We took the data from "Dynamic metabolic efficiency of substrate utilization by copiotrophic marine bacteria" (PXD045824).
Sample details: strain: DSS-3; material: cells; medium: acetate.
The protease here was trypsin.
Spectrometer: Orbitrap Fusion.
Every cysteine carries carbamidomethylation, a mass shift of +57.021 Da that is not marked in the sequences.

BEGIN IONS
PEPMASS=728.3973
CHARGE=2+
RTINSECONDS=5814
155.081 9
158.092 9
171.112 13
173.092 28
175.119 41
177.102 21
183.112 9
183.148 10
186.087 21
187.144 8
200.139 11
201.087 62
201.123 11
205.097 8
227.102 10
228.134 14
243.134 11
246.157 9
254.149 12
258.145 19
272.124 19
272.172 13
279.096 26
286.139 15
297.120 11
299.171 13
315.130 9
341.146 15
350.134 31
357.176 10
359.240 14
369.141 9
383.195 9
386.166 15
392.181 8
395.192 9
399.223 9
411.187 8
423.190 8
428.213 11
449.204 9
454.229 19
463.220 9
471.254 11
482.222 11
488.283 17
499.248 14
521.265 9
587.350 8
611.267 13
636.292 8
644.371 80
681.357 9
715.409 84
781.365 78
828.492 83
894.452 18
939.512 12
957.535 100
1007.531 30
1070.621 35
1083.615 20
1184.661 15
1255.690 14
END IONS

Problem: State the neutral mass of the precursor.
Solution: It comes to 1454.780 Da, via (m/z − 1.00728) × 2.

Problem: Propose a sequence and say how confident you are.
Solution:
1. AEANLELAGVELAR (0.90)

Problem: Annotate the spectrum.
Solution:
957.54  y9
715.41  y7
828.49  y8
644.37  y6
201.09  b2
175.12  y1
1070.62  y10
173.09  a2
186.09  internal AN
272.12  b3
488.28  y4
386.17  b4
1184.66  y11
286.14  internal GVE
1255.69  y12
499.25  b5
228.13  internal NL
359.24  y3
611.27  b6-NH3
299.17  internal ANL
200.14  internal NL-CO
428.21  internal EANL
297.12  internal EAN-H2O
243.13  internal LE
471.25  y4-NH3
482.22  b5-NH3
357.18  internal NLE
315.13  internal EAN
399.22  internal GVEL
158.09  y1-NH3
246.16  y2
369.14  b4-NH3
587.35  y5

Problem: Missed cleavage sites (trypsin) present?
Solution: Missed cleavages: none.

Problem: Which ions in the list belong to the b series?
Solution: b2, b3, b4 and b5.

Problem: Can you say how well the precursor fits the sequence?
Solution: Compared with the calculated m/z (728.3937), the error amounts to +4.9 ppm.